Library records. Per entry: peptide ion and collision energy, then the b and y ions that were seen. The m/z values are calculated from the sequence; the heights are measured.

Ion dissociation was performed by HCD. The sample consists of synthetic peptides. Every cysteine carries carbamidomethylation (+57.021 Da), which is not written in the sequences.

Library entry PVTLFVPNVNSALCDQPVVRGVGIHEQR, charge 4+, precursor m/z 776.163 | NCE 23
175.12 1 y1+
197.13 27 b2+
285.14 1 y4++
298.18 21 b3+
303.18 6 y2+
341.69 1 y5++
370.20 1 y6++
411.26 22 b4+
432.22 1 y3+
449.59 3 y12+++
492.28 2 y13+++
526.29 4 y9++
530.62 1 y14+++
558.33 40 b5+
569.28 3 y4+
575.83 16 y10++
583.97 13 y15+++
621.66 18 y16+++
625.36 1 y11++
645.34 9 y17+++
657.40 89 b6+
673.89 24 y12++
682.36 1 y5+
712.36 14 y19+++
737.92 16 y13++
739.38 6 y6+
745.39 7 y20+++
795.43 23 y14++
815.75 100 y22+++
848.77 20 y23+++
868.49 15 b8+
875.44 53 y15++
895.47 1 y8+
897.80 7 y24+++
931.99 39 y16++
935.49 2 y25+++
967.50 22 y17++
969.17 5 y26+++
1011.02 19 y18++
1068.04 23 y19++
1081.60 2 b10+
1117.58 2 y20++
1150.64 2 y10+
1168.64 1 b11+
1174.60 2 y21++
1223.12 11 y22++
1239.67 4 b12+
1346.19 1 y24++
1352.76 1 b13+

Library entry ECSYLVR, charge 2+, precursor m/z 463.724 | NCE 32
175.12 31 y1+
274.19 31 y2+
275.67 1 y4++
290.08 4 b2+
377.11 1 b3+
387.27 49 y3+
399.20 1 y6++
550.33 34 y4+
637.37 100 y5+
797.40 8 y6+

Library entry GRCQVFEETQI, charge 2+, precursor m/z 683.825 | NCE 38
132.10 15 y1+
214.13 13 b2+
260.16 11 y2+
301.15 4 b5++
361.21 5 y3+
374.16 16 b3+
374.68 4 b6++
439.20 5 b7++
502.22 42 b4+
554.25 3 b9++
601.29 72 b5+
748.36 68 b6+
877.40 100 b7+
1006.44 72 b8+
1107.49 13 b9+
1235.55 6 b10+

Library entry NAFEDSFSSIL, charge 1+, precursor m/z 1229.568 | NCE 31
186.09 29 b2+
333.16 100 b3+
462.20 41 b4+
577.23 32 b5+
664.26 48 b6+
811.33 34 b7+
898.36 12 b8+

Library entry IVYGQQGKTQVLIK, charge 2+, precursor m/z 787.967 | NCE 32
147.11 54 y1+
213.16 56 b2+
260.20 50 y2+
373.28 28 y3+
600.36 15 y11++
601.83 9 b11++
681.89 100 y12++
701.46 9 y6+
886.57 51 y8+
1014.63 30 y9+
1103.58 30 b10+
1199.71 47 y11+
1202.65 29 b11+
1315.74 10 b12+
1362.77 47 y12+

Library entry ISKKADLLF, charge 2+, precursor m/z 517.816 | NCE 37
166.09 80 y1+
201.12 17 b2+
264.68 1 b5++
279.17 17 y2+
322.19 6 b6++
329.22 4 b3+
378.73 9 b7++
417.76 1 y7++
435.28 2 b8++
457.31 6 b4+
461.27 2 y8++
528.35 12 b5+
643.38 68 b6+
706.41 5 y6+
756.46 100 b7+
834.51 5 y7+
869.55 9 b8+
921.54 10 y8+

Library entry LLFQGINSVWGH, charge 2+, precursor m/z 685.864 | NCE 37
156.08 100 y1+
213.10 84 y2+
227.18 73 b2+
374.24 7 b3+
399.18 100 y3+
498.25 13 y4+
585.28 15 y5+
699.32 21 y6+
812.40 4 y7+
869.43 37 y8+
1144.55 7 y10+

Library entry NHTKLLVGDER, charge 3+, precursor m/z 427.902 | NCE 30
175.12 14 y1+
238.61 1 y4++
252.11 31 b2+
288.14 5 y5++
297.67 7 b5++
304.16 100 y2+
344.68 2 y6++
353.16 7 b3+
354.21 10 b6++
403.75 2 b7++
419.19 8 y3+
465.27 1 y8++
476.21 98 y4+
481.25 8 b4+
489.77 2 b9++
515.80 4 y9++
575.28 78 y5+
584.33 2 y10++
594.34 14 b5+
688.36 20 y6+
707.42 7 b6+
801.45 9 y7+

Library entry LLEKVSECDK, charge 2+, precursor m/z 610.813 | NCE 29
147.11 18 y1+
227.18 60 b2+
262.14 11 y2+
356.22 17 b3+
422.17 21 y3+
433.21 19 y7++
484.31 8 b4+
497.73 52 y8++
551.21 13 y4+
554.27 70 y9++
583.38 27 b5+
638.24 85 y5+
670.41 2 b6+
737.31 88 y6+
799.46 6 b7+
865.41 65 y7+
959.49 5 b8+
994.45 100 y8+
1074.51 13 b9+
1107.54 12 y9+

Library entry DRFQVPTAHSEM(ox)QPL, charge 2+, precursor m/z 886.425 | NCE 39
132.10 16 y1+
229.15 92 y2+
272.14 16 b2+
419.20 14 b3+
422.72 3 b7++
526.77 38 b9++
547.26 49 b4+
570.28 41 b10++
634.80 29 b11++
646.33 62 b5+
708.32 9 b12++
743.38 3 b6+
844.43 25 b7+
915.47 100 b8+
1052.53 19 b9+
1139.56 5 b10+
1268.60 8 b11+

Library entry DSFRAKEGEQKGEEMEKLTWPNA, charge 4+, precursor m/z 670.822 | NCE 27
204.10 11 y2+
301.15 77 y3+
487.23 12 y4+
506.24 10 b4+
531.25 8 b14+++
616.29 11 y16+++
617.94 10 b16+++
638.82 23 b11++
660.64 9 b17+++
667.33 35 b12++
698.34 16 b18+++
731.85 12 b13++
732.02 23 b19+++
794.05 100 b20+++
796.37 17 b14++
826.40 23 b21+++
826.74 19 y21+++
864.41 26 b22+++

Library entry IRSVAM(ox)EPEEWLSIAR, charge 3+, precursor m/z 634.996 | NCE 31
175.12 29 y1+
246.16 14 y2+
337.69 15 b6++
359.24 14 y3+
446.27 100 y4+
527.33 34 b5+
550.79 21 y9++
559.36 65 y5+
674.37 31 b6+
745.44 62 y6+
772.87 18 b13++
803.41 70 b7+
874.48 43 y7+
1003.52 20 y8+
1100.57 27 y9+
1158.55 14 b10+

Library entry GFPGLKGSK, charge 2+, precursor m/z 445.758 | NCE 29
147.11 2 y1+
205.10 6 b2+
234.14 1 y2+
291.17 3 y3+
295.19 1 y6++
343.71 100 y7++
417.25 1 y8++
419.26 3 y4+
532.35 3 y5+
589.37 13 y6+
686.42 43 y7+
744.40 1 b8+

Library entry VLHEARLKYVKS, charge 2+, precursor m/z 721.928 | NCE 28
213.16 2 b2+
234.14 27 y2+
333.21 8 y3+
350.22 12 b3+
474.29 5 b8++
479.26 4 b4+
496.28 8 y4+
547.32 2 y9++
555.82 15 b9++
605.36 48 b10++
615.85 40 y10++
624.37 1 y5+
669.41 100 b11++
672.39 8 y11++
706.40 2 b6+
819.48 3 b7+
893.56 2 y7+
947.58 17 b8+
964.59 5 y8+
1093.64 8 y9+
1110.64 12 b9+
1209.71 25 b10+
1230.70 5 y10+